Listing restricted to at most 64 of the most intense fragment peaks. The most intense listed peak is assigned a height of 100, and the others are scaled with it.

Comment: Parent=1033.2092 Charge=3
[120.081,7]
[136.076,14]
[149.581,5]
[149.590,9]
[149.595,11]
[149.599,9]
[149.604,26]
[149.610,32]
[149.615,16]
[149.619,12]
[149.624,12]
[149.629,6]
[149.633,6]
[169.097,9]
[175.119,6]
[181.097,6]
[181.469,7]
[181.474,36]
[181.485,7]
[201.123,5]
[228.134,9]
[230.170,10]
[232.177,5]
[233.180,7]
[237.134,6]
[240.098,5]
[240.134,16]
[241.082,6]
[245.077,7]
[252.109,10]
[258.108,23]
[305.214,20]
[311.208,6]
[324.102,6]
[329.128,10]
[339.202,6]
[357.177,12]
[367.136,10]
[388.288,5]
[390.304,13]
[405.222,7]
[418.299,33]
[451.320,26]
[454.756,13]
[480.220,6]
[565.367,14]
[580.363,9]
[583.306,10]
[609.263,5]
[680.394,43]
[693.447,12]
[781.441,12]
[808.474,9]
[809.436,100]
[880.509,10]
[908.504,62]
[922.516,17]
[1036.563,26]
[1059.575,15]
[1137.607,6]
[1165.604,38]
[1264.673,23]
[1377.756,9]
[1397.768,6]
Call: (+304.21)-LFDEVQEVIYC(+57.02)PAAVHNDLEK(+304.21)
How sure: 0.99
Molecular formula: C127[13C]14H219N29[15N]4O42S
Calculated monoisotopic mass: 3096.6087 Da
Matched intensity: 70%
Cleavages seen: 16 of 20
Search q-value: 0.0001
From protein: Secernin-3 (Scrn3, Q3TMH2)
Organism: Mus musculus
Measured neutral mass: 3096.606 Da
Order not shown by the fragments: Y10-C11, P12-V15
Identified fragments: {"120.08": "F immonium", "136.08": "Y immonium", "169.10": "internal-PA", "228.13": "internal-VQ", "237.13": "internal-VH", "240.10": "internal-QE-H2O", "240.13": "internal-PAA", "245.08": "internal-DE", "252.11": "internal-HN", "258.11": "internal-QE", "305.21": "tag ion", "324.10": "internal-YC(+57.02)", "329.13": "internal-C(+57.02)PA", "339.20": "internal-PAAV", "357.18": "internal-EVQ", "367.14": "internal-HND", "390.30": "a1", "418.30": "b1", "451.32": "y1", "480.22": "internal-HNDL", "565.37": "b2", "580.36": "y2", "680.39": "b3", "693.45": "y3", "781.44": "a4", "808.47": "y4", "809.44": "b4", "880.51": "a5", "908.50": "b5", "922.52": "y5", "1036.56": "b6", "1059.58": "y6", "1137.61": "a7", "1165.60": "b7", "1264.67": "b8", "1377.76": "b9", "1397.77": "y10"}

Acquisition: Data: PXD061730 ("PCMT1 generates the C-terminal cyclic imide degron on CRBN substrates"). Species listed for the study: Homo sapiens and Mus musculus. Experimental condition: run type: fraction series; material: hippocampus; tmt channels: wild type and Crbn knockout mice (4 each); fraction: 7. The digesting enzyme was trypsin. Peptides were fragmented with HCD and the spectra were recorded on Orbitrap Eclipse.